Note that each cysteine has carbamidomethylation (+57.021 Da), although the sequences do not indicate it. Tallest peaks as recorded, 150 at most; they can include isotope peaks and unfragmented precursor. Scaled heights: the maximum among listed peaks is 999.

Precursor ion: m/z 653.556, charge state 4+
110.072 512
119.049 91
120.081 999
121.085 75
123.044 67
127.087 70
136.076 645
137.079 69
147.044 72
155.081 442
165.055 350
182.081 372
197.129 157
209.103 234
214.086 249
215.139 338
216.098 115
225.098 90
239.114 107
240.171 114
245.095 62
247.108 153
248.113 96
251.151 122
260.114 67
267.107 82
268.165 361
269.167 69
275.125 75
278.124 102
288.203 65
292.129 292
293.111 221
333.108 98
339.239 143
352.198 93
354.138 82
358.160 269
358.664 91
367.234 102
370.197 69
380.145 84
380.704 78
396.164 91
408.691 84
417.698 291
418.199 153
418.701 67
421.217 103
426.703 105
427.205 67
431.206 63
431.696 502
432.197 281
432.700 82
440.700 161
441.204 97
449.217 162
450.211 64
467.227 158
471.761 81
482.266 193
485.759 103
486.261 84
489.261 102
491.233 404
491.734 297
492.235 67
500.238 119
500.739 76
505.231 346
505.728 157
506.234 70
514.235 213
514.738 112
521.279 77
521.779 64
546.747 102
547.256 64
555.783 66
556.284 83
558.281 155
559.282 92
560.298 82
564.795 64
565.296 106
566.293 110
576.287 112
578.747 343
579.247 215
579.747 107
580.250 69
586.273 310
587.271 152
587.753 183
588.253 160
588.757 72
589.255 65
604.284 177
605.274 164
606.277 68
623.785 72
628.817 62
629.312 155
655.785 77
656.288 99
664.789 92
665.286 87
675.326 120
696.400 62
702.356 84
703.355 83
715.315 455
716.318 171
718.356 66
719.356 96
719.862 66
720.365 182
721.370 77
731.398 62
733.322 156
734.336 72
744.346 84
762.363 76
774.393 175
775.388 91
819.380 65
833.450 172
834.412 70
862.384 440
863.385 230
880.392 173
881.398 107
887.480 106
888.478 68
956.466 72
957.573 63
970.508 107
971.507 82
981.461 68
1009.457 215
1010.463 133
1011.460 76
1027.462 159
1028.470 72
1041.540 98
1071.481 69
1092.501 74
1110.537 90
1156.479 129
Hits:
1) ELSHHEFFM(+15.99)PGLVDTHIHASQY | confident, 99%
Modifications: oxidation on M9
Bonds covered: 13 of 21
Organism: Homo sapiens
Order taken from the database: E1-H4, P10-G11, L12-V13, H18-Q21
Peak assignments: immonium H (110.07), immonium F (120.08), immonium F isotope (121.09), internal PG-CO (127.09), immonium Y (136.08), immonium Y isotope (137.08), internal PG (155.08), y1 (182.08), internal HA (209.10), a2 (215.14), internal SQ (216.10), internal SH (225.10), internal TH (239.11), internal M(+15.99)P (245.10), internal HI (251.15), internal HE (267.11), internal PGL (268.17), internal PGL isotope (269.17), internal HH (275.13), y2-H2O (292.13), y2-NH3 (293.11), internal THI (352.20), internal DTH (354.14), b6-H2O++ (358.16), b6-H2O++ isotope (358.66), internal PGLV (367.23), y3-NH3 (380.15), b7-H2O++ (431.70), b7-H2O++ isotope (432.20), b7-H2O++ 2nd isotope (432.70), b7++ (440.70), b7++ isotope (441.20), b4-H2O (449.22), b4 (467.23), b8-H2O++ (505.23), b8-H2O++ isotope (505.73), b8-H2O++ 2nd isotope (506.23), b8++ (514.24), b8++ isotope (514.74), a5 (576.29), b9-H2O++ (578.75), b9-H2O++ isotope (579.25), b9-H2O++ 2nd isotope (579.75), b9-H2O++ 3rd isotope (580.25), b15+++ (586.27), b9++ (587.75), b9++ isotope (588.25), b9++ 2nd isotope (588.76), b9++ 3rd isotope (589.26), b5 (604.28), y5 (605.27), y5 isotope (606.28), b11-H2O++ (655.79), b11-H2O++ isotope (656.29), b11++ (664.79), b11++ isotope (665.29), b6-H2O (715.32), b6-H2O isotope (716.32), y6 (718.36), y13++ (719.36), y13++ isotope (719.86), b6 (733.32), b14-H2O++ (819.38), b7-H2O (862.38), b7-H2O isotope (863.39), b7 (880.39), b7 isotope (881.40), y8 (956.47), b8-H2O (1009.46), b8-H2O isotope (1010.46), b8-H2O 2nd isotope (1011.46), b8 (1027.46), b8 isotope (1028.47), y9 (1071.48), b9-H2O (1156.48)

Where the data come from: Sampled organism(s): Homo sapiens. The method of fragmentation was HCD.